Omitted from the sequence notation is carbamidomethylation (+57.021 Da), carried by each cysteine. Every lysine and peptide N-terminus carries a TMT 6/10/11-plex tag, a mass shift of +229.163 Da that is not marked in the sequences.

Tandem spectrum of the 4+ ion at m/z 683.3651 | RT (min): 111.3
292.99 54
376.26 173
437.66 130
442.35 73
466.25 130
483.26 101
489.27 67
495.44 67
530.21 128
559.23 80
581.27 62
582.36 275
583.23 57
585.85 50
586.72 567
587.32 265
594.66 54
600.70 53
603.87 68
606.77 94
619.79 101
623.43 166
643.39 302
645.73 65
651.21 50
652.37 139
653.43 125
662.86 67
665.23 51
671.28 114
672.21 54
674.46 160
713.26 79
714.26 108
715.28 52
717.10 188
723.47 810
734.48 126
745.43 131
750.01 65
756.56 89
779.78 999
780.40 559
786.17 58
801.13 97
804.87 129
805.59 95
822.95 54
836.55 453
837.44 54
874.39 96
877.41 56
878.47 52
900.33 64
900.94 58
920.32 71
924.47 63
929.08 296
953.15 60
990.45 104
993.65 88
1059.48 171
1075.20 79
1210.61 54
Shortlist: {"PGVVYEGQLISIQQYGHQEVTR": 0.99}
Elemental formula: C119[13C]4H193N32[15N]O37; Calculated mass: 2729.4340 Da; Precursor error: -1.0 ppm; Explained intensity: 57%; Bonds covered: 11 of 21; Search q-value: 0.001; Species: Homo sapiens; Residues the ladder does not order: P1-V3, G7-Q8, S11-I12, G16-R22
Explained peaks:
292.99 54 ?
376.26 173 ?
437.66 130 ?
442.35 73 ?
466.25 130 b7++ or b3-NH3
483.26 101 b3
489.27 67 ?
495.44 67 y8++
530.21 128 ?
559.23 80 y9++
581.27 62 ?
582.36 275 b4
583.23 57 b4 isotope
585.85 50 ?
586.72 567 b9++
587.32 265 ?
594.66 54 ?
600.70 53 ?
603.87 68 ?
606.77 94 ?
619.79 101 y16+++
623.43 166 y10++
643.39 302 b10++
645.73 65 ?
651.21 50 ?
652.37 139 ?
653.43 125 ?
662.86 67 ?
665.23 51 ?
671.28 114 ?
672.21 54 ?
674.46 160 ?
713.26 79 ?
714.26 108 ?
715.28 52 ?
717.10 188 y18+++
723.47 810 y12++
734.48 126 b12-H2O++
745.43 131 b5
750.01 65 ?
756.56 89 ?
779.78 999 y13++
780.40 559 ?
786.17 58 ?
801.13 97 ?
804.87 129 ?
805.59 95 ?
822.95 54 ?
836.55 453 y14++
837.44 54 ?
874.39 96 b6
877.41 56 ?
878.47 52 ?
900.33 64 ?
900.94 58 ?
920.32 71 ?
924.47 63 ?
929.08 296 y16++
953.15 60 b15++
990.45 104 ?
993.65 88 y17++
1059.48 171 b8
1075.20 79 y18++
1210.61 54 ?

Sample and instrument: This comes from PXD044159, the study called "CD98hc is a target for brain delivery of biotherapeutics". organism=Homo sapiens. The proteins had been digested by trypsin. Spectra from Orbitrap Fusion, fragmentation method CID. MS2 resolution: low (0.5 m/z tolerance).